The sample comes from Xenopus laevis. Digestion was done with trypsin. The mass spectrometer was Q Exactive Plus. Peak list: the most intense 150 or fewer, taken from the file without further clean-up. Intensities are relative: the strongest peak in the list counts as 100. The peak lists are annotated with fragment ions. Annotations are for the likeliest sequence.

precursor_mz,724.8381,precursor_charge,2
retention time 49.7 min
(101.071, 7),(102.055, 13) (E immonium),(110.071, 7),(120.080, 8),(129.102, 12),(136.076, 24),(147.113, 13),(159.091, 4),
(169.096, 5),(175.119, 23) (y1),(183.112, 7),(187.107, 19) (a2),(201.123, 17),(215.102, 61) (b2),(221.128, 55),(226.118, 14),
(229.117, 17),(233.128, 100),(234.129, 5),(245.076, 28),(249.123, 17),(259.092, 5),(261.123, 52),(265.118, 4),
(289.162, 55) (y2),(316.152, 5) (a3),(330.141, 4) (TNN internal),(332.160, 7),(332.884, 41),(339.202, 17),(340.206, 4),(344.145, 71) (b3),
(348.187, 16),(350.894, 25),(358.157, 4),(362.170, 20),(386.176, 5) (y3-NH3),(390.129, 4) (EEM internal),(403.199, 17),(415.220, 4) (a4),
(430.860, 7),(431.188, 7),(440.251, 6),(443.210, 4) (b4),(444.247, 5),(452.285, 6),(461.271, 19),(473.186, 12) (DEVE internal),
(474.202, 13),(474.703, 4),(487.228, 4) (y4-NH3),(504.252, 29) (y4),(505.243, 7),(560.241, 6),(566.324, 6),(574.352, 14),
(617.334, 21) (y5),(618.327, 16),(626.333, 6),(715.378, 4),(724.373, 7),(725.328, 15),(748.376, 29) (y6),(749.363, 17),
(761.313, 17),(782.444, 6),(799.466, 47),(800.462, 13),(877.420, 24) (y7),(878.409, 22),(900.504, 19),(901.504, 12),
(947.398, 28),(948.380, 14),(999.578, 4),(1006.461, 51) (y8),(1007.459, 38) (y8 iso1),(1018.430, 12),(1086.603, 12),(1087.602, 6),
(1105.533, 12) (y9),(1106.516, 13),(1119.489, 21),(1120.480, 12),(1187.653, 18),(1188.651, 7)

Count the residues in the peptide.
Length: 12 residues.

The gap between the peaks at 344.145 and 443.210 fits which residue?
Between the peaks lies a gap of 99.065, matching valine (V), for which the residue mass is 99.068.

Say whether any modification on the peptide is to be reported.
No, nothing to report.

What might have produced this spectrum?
VDEVEEMLTNNR - 99%

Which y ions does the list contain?
y1, y2, y4, y5, y6, y7, y8 and y9.

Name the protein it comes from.
NADH dehydrogenase [ubiquinone] iron-sulfur protein 2, mitochondrial (ndufs2.S, Q32NR8), residues 251 to 262 (not unique: other genes encoding it, 1).

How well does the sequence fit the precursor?
Calculated m/z: 724.8379; error: +0.2 ppm.

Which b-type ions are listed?
b2, b3 and b4.